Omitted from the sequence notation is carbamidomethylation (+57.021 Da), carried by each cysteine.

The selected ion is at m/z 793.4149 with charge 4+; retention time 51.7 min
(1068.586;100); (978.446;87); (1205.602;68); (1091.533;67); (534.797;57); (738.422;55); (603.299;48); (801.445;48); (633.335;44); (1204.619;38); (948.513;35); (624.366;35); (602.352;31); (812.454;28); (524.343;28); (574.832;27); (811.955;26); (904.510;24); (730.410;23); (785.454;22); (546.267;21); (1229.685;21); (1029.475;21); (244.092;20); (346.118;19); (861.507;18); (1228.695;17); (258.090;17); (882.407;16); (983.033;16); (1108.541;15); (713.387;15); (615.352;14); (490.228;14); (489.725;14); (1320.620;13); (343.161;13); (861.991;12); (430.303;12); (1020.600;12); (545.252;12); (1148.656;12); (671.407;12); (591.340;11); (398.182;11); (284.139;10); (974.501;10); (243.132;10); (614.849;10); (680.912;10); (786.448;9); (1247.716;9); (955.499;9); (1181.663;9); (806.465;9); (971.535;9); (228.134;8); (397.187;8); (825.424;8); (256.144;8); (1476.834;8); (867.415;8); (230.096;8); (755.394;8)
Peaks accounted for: 228.134 int(QV) | 230.096 int(PC-CO) | 244.092 int(QD) | 258.090 int(PC) | 343.161 int(VQD) | 430.303 y4 | 490.228 int(DFVQ) | 546.267 y10-NH3 2+ | 574.832 b9 2+ | 602.352 y6 | 603.299 y11 2+ | 624.366 b10 2+ | 680.912 b11 2+ | 713.387 y7-NH3 | 730.410 y7 | 738.422 b12 2+ | 801.445 y8 | 806.465 b6 | 811.955 b13 2+ | 812.454 b13 2+ iso1 | 948.513 y9 | 983.033 b16 2+ | 1020.600 b8 | 1108.541 y10 | 1148.656 b9 | 1205.602 y11 | 1247.716 b10 | 1320.620 y12
Match: KLWHQLTLQVLDFVQDPCFAQGDGLIK as its M+1 isotope (confidence 75%) / KLWHQLTLQVLDFVQ[+0.9840]DPCFAQGDGLIK (confidence 15%)
Precursor neutral mass: 3169.630 Da (M+1 peak)

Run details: The sample material stems from Homo sapiens. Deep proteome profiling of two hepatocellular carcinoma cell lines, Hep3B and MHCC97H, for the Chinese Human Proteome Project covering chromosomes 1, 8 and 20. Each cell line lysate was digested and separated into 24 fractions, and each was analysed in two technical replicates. Recorded for this sample: run type: fraction series; strain: Hep3B; material: cells; health: hepatocellular carcinoma; method: Q Exactive, data-dependent LC-MS/MS; fraction: fraction 20. Fragmentation method: HCD.